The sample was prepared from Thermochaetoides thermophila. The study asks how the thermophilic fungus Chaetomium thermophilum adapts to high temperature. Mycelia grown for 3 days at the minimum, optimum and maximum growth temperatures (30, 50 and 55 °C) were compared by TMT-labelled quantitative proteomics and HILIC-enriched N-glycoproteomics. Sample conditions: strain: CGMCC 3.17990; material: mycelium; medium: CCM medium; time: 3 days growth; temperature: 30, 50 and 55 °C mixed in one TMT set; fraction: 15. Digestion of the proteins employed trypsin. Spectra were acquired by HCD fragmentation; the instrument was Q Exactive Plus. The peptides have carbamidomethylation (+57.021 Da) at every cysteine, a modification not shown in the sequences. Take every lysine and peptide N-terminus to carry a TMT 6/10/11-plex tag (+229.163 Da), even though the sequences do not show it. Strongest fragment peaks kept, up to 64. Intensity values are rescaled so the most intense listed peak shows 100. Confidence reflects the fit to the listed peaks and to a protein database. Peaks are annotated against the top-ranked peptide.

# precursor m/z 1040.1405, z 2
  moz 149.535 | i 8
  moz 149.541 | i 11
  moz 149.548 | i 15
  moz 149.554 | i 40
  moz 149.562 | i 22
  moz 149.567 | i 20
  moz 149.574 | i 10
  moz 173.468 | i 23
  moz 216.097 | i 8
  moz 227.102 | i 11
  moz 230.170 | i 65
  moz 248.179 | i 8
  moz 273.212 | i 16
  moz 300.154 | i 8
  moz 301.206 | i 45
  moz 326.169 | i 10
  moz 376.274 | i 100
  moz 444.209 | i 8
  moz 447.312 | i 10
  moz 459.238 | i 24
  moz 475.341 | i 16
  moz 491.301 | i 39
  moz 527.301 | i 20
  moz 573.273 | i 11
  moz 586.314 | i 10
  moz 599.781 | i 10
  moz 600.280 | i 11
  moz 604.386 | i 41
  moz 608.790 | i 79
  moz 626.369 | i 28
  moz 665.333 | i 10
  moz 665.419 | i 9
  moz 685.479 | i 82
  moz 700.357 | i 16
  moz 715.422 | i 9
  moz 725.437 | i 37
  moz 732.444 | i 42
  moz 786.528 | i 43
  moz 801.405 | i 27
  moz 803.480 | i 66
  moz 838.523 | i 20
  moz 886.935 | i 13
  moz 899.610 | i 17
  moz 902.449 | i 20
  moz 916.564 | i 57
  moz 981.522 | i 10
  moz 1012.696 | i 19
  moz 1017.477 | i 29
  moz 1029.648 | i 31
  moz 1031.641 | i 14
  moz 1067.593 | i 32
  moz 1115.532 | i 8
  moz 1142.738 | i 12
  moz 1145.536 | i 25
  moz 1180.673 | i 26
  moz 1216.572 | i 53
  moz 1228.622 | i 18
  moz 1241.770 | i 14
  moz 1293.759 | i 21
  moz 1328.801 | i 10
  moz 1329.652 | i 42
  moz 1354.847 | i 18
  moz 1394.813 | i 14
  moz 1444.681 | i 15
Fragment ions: 376.274 (y1 +K), 475.341 (y2 +V), 685.479 (y4 +PL), 786.528 (y5 +T), 899.610 (y6 +I), 1012.696 (y7 +L), 1241.770 (y9 +ND), 1354.847 (y10 +L), 301.206 (b1 +A), 527.301 (b3 +PE), 626.369 (b4 +V), 725.437 (b5 +V), 838.523 (b6 +L), 1067.593 (b8 +ND), 1180.673 (b9 +L), 1293.759 (b10 +I), 1394.813 (b11 +T), 273.212 (a1), 326.169 (int. PEV), 230.170 (intact tag)
Assignment: APEVVLNDLITPLVK
Chance of being right: 99%
Chemical formula: C91[13C]8H169N19[15N]2O26
Share of listed intensity explained: 40%
Bond coverage: 11 of 14
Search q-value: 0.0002
From protein: Ribosomal protein L19 (CTHT_0047080, G0S9T3)
Position in protein: 280-294
Precursor neutral mass: 2078.266 Da